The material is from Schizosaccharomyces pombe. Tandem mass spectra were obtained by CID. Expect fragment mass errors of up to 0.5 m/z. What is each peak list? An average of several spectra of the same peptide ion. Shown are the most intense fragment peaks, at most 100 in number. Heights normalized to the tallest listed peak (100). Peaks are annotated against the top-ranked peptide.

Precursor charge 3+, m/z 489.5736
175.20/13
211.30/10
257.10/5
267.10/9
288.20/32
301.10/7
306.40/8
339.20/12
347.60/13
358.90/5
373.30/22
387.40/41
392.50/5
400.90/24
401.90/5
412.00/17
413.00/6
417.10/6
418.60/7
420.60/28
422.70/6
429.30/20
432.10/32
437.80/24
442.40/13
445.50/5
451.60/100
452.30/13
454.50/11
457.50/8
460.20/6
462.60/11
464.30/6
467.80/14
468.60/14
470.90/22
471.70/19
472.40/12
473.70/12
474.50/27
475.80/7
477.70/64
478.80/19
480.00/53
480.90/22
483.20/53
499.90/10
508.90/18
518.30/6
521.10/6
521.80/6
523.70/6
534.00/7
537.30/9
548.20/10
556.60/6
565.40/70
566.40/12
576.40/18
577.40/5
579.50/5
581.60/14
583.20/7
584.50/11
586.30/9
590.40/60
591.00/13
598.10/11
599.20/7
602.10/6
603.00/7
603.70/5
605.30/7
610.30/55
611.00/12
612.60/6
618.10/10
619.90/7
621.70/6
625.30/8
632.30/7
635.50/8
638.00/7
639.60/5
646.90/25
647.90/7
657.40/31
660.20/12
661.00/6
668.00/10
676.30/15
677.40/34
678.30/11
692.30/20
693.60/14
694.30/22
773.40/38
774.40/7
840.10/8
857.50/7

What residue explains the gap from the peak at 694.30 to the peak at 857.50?
Peak-to-peak difference 163.20; matches tyrosine (Y), residue mass 163.06.

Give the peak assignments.
y1 +R: 175.20
y2 +I: 288.20
y4 +NY: 565.40
y5 +E: 694.30
y5(2+): 347.60
y6 +Y: 857.50
y6(2+): 429.30
b5: 610.30
b6 +Y: 773.40
b6(2+): 387.40
b8(2+) +EN: 508.90
b9(2+) +Y: 590.40
b10(2+) +I: 646.90
b8-H2O(2+): 499.90
b7(2+) or y10(3+): 451.60
y4 isotope: 566.40
b6 isotope: 774.40

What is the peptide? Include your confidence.
- DHLPFYENYIR (confidence 0.99)

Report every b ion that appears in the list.
b5, b6, b8, b9 and b10.

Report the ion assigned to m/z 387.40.
The peak at m/z 387.40 comes from b6(2+), that is, the first 6 residues (DHLPFY), charge 2+.

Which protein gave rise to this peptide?
Small ribosomal subunit protein uS5m (mrp5, Q10234), residues 114 to 124.

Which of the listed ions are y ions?
y1, y2, y4, y5 and y6.